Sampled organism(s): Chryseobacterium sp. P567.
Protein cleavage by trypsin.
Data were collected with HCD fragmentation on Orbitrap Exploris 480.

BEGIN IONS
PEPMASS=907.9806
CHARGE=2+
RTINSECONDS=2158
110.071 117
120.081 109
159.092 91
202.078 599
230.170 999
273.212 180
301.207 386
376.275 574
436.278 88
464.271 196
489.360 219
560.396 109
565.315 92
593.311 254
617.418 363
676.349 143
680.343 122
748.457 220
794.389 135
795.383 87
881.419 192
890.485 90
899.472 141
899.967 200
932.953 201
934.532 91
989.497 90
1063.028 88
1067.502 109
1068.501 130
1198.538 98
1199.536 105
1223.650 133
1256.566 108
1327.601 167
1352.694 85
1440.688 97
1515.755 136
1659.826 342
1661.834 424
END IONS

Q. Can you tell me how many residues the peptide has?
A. The peptide has 12 residues.

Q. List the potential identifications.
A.
  (tmt)-AYESNSWMGALK(tmt) (0.99)

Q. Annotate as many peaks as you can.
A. 230.170 = cleaved tag; 376.275 = y1; 301.207 = b1; 617.418 = y4; 593.311 = b3; 748.457 = y5; 489.360 = y2; 899.967 = precursor-NH3++ isotope; 464.271 = b2; 881.419 = b6; 273.212 = a1; 676.349 = y10++; 899.472 = precursor-NH3++; 794.389 = b5; 1068.501 = b7 isotope; 680.343 = b4; 1067.502 = b7; 560.396 = y3; 1199.536 = b8 isotope; 1198.538 = b8; 565.315 = a3; 159.092 = imm W; 934.532 = y6; 436.278 = a2

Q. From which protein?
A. T9SS type A sorting domain-containing protein (EU348_21700, A0A411DTB4, Chryseobacterium indologenes), residues 318 to 329.